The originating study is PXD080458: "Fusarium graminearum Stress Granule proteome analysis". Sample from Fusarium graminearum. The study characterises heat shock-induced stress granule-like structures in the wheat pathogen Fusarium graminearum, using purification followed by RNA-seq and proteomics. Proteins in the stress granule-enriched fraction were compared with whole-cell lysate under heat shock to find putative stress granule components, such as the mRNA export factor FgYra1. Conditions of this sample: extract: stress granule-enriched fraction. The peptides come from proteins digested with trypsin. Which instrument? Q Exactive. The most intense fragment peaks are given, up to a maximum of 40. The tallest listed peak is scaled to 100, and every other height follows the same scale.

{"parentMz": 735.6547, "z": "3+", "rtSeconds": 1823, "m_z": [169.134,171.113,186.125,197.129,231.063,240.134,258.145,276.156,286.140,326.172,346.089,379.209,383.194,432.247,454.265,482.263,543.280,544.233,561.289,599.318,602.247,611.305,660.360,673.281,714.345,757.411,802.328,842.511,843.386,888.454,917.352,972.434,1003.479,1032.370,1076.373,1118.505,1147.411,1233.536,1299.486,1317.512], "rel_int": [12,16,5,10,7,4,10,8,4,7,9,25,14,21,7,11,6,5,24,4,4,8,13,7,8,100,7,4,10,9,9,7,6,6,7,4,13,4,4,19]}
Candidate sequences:
  GLAGKGDDEEDDDMPVEGVEK	confident
Formula: C89H141N23O40S
Mass error: -0.2 ppm
Bonds covered: 13 of 20
Protein match: RWD domain-containing protein (FUG_LOCUS257748, A0A2H3FTN2)
Location: 202-222
Protein's organism: Gibberella zeae
Precursor neutral mass: 2203.942 Da
Order not fixed by the main ion series: G1-L2, A3-D7, G18-V19, E20-K21
Marked peaks: {"y7": 757.411, "y7++": 379.209, "y5": 561.289, "y4": 432.247, "b13": 1317.512, "b2": 171.113, "internal PVEG": 383.194, "y6": 660.360, "internal PV-CO": 169.134, "internal PVEGV": 482.263, "b9": 843.386, "y2-H2O": 258.145, "internal PV": 197.129, "y8": 888.454, "internal DDD": 346.089, "y2": 276.156, "b8": 714.345, "internal PVEGVE": 611.305, "internal PVE": 326.172, "y12-NH3++": 673.281, "internal DD": 231.063, "b10": 972.434, "y9": 1003.479, "y5-H2O": 543.280, "b11++": 544.233, "internal GK": 186.125, "b7": 599.318, "y11": 1233.536, "internal VEG": 286.140, "y10": 1118.505}